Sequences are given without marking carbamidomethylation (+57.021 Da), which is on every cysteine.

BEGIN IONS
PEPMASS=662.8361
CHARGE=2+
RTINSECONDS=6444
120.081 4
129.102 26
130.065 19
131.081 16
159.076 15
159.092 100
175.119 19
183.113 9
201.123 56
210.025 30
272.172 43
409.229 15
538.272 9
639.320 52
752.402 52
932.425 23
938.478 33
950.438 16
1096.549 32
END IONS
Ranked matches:
1. EVGTWLTEHPR - 0.99
Explained intensity: 78%; Cleavages seen: 8 of 10; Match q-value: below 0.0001
Peak assignments: 131.08 [internal GT-CO], 159.08 [internal GT], 159.09 [imm W], 175.12 [y1], 201.12 [a2], 272.17 [y2], 409.23 [y3], 538.27 [y4], 639.32 [y5], 752.40 [y6], 938.48 [y7], 1096.55 [y9]

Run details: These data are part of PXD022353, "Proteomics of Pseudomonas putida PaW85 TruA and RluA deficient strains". Taxonomy: Pseudomonas putida KT2440. Experimental condition: strain: PaW85 (KT2440 isogenic); material: whole cells; genotype: rluA deletion; medium: M9 glucose + casamino acids; time: mid-log phase. The enzyme used for digestion was trypsin. Mass spectrometer: LTQ Orbitrap XL.